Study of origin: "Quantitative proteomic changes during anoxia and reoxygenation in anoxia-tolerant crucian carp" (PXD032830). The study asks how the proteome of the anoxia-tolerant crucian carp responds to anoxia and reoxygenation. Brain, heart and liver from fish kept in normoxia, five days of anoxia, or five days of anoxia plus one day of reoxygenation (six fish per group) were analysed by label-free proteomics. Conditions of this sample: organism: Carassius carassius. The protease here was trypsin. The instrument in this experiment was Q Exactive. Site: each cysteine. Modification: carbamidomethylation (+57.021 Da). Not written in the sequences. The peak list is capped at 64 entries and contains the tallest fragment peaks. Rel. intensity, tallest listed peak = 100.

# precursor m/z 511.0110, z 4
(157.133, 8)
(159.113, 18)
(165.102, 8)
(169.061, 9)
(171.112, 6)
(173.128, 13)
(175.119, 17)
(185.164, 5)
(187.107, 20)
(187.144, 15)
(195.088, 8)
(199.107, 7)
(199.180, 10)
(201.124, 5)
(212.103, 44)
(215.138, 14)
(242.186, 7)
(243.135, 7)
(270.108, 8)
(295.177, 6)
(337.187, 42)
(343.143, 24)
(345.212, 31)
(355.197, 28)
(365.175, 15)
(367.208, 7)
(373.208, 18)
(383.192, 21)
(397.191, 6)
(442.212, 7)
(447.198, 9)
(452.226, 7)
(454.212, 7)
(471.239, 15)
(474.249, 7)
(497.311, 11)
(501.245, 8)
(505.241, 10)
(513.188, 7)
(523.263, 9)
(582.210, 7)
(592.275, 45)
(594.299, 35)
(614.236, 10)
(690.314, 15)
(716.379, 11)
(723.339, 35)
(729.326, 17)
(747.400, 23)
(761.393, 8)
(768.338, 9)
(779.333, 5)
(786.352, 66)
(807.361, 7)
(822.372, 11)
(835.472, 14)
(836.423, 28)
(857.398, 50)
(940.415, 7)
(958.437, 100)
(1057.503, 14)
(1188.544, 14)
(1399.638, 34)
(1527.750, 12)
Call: EGTLLKPNMVTAGHSCPTK
Probability: 99%
Runners-up: none close
Modified residues: only the fixed ones
Elemental formula: C86H145N25O28S2
Theoretical neutral mass: 2040.0132 Da
Matched intensity: 54%
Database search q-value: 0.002
Precursor neutral mass: 2040.015 Da
Termini: one end was not made by the enzyme
Order not shown by the fragments: E1-K6, P7-N8, P17-K19
Fragment assignments: 169.061 is b2-18; 171.112 is internal PT-28; 173.128 is internal VT-28; 187.144 is internal TL-28; 195.088 is internal GH; 199.107 is internal PT; 201.124 is internal VT; 212.103 is internal PN; 215.138 is internal TL; 242.186 is internal LK; 270.108 is b3-18; 343.143 is internal PNM; 345.212 is y3; 383.192 is b4-18; 442.212 is internal PNMV; 471.239 is internal KPNM; 505.241 is y4; 592.275 is y5; 729.326 is y6; 768.338 is y7-18; 786.352 is y7; 857.398 is y8; 958.437 is y9; 1057.503 is y10; 1188.544 is y11; 1399.638 is y13